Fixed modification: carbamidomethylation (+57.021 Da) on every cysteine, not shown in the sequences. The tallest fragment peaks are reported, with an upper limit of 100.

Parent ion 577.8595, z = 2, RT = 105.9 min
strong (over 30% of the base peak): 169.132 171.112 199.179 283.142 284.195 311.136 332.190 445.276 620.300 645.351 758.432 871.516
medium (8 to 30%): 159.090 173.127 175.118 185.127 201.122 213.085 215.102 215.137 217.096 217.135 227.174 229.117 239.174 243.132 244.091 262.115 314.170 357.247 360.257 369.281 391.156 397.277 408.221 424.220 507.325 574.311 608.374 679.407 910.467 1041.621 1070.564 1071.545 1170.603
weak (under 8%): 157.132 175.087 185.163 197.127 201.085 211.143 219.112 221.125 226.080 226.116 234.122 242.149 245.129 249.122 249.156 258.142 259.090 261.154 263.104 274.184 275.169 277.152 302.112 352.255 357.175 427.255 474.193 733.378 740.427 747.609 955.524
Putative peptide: LGLLLAELGQK
ID confidence: 99%
Mods: none
Error: -2.3 ppm
Matched intensity: 39%
Backbone bonds with an ion: 9 of 10
Peak labels: 171.112 is b2, 258.142 is y2-NH3, 275.169 is y2, 284.195 is b3, 314.170 is y6-H2O²⁺, 332.190 is y3, 369.281 is a4, 397.277 is b4, 427.255 is y8-H2O²⁺, 445.276 is y4, 574.311 is y5, 645.351 is y6, 740.427 is y7-H2O, 758.432 is y7, 871.516 is y8, 1041.621 is y10

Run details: Peptides were produced with trypsin as the protease. Recorded on Q Exactive.